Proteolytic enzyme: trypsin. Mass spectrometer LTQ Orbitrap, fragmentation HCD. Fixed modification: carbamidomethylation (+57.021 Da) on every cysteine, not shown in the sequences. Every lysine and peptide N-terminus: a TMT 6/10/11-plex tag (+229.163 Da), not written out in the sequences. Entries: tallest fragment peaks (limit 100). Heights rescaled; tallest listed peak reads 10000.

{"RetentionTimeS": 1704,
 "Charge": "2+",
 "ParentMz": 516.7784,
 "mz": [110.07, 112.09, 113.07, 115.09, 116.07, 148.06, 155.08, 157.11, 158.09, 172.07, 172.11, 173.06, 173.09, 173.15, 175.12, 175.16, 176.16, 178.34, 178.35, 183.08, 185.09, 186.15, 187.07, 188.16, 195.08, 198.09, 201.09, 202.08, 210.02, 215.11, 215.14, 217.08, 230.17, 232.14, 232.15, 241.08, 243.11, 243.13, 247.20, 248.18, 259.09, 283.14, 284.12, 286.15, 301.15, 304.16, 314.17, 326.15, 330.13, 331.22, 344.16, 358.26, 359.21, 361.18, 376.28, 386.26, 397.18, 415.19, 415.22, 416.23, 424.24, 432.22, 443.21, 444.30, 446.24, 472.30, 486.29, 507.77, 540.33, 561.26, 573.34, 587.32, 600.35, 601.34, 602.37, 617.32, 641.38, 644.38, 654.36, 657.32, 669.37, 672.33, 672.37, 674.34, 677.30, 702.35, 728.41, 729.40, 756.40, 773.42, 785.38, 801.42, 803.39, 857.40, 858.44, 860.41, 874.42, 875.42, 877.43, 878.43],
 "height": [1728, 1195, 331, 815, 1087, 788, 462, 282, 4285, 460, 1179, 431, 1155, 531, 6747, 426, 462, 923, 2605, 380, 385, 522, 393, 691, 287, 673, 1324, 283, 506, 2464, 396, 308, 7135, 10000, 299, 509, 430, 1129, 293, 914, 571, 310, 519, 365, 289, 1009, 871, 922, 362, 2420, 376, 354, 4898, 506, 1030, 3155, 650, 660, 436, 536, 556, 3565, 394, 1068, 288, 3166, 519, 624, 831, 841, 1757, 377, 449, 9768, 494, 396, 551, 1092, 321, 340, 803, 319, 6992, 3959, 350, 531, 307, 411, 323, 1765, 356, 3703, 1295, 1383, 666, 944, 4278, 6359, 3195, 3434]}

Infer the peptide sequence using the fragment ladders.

Precursor (2+) at m/z 516.7784: neutral mass 1031.542 Da.

For the y series, read from the C-terminus and start from water plus a proton (19.018):
y1 175.12: +156.10 = R
y2 232.14: +57.02 = G
y3 361.18: +129.04 = E
y4 432.22: +71.04 = A
y5 561.26: +129.04 = E
y6 674.34: +113.08 = L/I
Step from the last y ion to MH+: 358.21 = E with the terminal +229.16

Series: b; read from: N-terminus; start: a proton (1.007):
b1 359.21: +358.20 = E with the terminal +229.16
b2 472.30: +113.09 = L/I
b3 601.34: +129.04 = E
b4 672.37: +71.03 = A
b5 801.42: +129.05 = E
b6 858.44: +57.02 = G
What remains between the final b ion and the whole peptide (MH+, less water)? 156.10 = R

The peptide comes out as ELEAEGR, calculated mass 1031.545 Da. Telling L from I takes more than these masses.

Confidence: 99%
Peak identities: immonium R-NH3 at 112.09, y(1)-H2O at 157.11, y(1)-NH3 at 158.09, internal-EA-CO at 173.09, y(1) at 175.12, internal-EA-H2O at 183.08, internal-EG at 187.07, internal-EA at 201.09, y(2)-NH3 at 215.11, internal-LE-CO at 215.14, intact tag at 230.17, y(2) at 232.14, internal-LE at 243.13, internal-LEA at 314.17, internal-EAE at 330.13, a(1) at 331.22, y(3)-NH3 at 344.16, b(1) at 359.21, y(3) at 361.18, y(4)-NH3 at 415.19, y(4) at 432.22, internal-LEAE at 443.21, a(2) at 444.30, b(2) at 472.30, p-H2O^2 at 507.77, y(5) at 561.26, a(3) at 573.34, b(3) at 601.34, a(4) at 644.38, b(4)-H2O at 654.36, y(6)-NH3 at 657.32, b(4) at 672.37, y(6) at 674.34, a(5) at 773.42, b(5) at 801.42, b(6) at 858.44